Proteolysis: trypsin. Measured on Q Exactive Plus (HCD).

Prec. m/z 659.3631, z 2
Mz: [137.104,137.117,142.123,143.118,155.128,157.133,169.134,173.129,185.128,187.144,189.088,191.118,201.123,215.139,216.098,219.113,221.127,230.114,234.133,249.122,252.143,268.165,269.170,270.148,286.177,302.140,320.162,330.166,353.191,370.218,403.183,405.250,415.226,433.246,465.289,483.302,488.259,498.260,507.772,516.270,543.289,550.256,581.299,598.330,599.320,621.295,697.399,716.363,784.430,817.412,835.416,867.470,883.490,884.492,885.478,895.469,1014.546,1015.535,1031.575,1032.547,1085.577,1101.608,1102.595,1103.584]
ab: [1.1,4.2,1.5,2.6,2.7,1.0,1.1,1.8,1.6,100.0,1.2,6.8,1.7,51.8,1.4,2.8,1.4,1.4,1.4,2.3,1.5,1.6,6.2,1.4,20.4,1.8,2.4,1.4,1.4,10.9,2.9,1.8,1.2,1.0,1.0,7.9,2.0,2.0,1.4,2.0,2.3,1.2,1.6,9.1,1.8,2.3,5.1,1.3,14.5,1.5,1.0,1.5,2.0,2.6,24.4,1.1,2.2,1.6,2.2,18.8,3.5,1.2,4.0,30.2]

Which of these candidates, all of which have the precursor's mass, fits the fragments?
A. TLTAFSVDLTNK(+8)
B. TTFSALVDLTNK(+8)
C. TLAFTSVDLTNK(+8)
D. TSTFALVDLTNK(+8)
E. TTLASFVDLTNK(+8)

C.

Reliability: 99%
Peak identities: 137.117 -> y_1-H2O, 155.128 -> y_1, 157.133 -> internal LA-CO, 185.128 -> internal LA, 187.144 -> a_2, 189.088 -> internal TS, 191.118 -> internal AF-CO, 215.139 -> b_2, 216.098 -> internal TN, 219.113 -> internal AF, 221.127 -> internal FT-CO, 249.122 -> internal FT, 252.143 -> y_2-NH3, 268.165 -> b_3-H2O, 269.170 -> y_2, 286.177 -> b_3, 320.162 -> internal AFT, 330.166 -> internal DLT, 353.191 -> y_3-NH3, 370.218 -> y_3, 403.183 -> internal TSVD, 405.250 -> a_4, 433.246 -> b_4, 465.289 -> y_4-H2O, 483.302 -> y_4, 507.772 -> y_9-H2O^2, 543.289 -> y_10-H2O^2, 581.299 -> y_5-NH3, 598.330 -> y_5, 697.399 -> y_6, 784.430 -> y_7, 817.412 -> b_8-H2O, 835.416 -> b_8, 867.470 -> y_8-H2O, 885.478 -> y_8, 1032.547 -> y_9, 1085.577 -> y_10-H2O, 1103.584 -> y_10